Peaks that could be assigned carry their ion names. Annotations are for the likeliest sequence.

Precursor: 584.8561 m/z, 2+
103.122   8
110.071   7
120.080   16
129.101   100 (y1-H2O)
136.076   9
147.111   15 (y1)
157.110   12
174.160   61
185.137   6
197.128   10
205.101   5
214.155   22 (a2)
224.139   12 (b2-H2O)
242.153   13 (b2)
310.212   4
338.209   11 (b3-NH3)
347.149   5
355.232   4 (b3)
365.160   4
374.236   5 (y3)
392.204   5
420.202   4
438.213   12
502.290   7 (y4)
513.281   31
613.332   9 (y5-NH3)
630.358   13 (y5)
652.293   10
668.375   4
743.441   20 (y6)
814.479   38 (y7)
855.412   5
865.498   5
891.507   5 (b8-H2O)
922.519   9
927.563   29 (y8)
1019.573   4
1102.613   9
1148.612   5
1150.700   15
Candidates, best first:
1) QLIALQQNIK (firm, 99%)
PTMs: none | Chemical formula: C52H93N15O15 | Calculated monoisotopic mass: 1167.6976 Da | Precursor error: +0.1 ppm | Matched intensity: 53% | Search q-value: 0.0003 | Measured neutral mass: 1167.698 Da

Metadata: Cleavage enzyme: trypsin.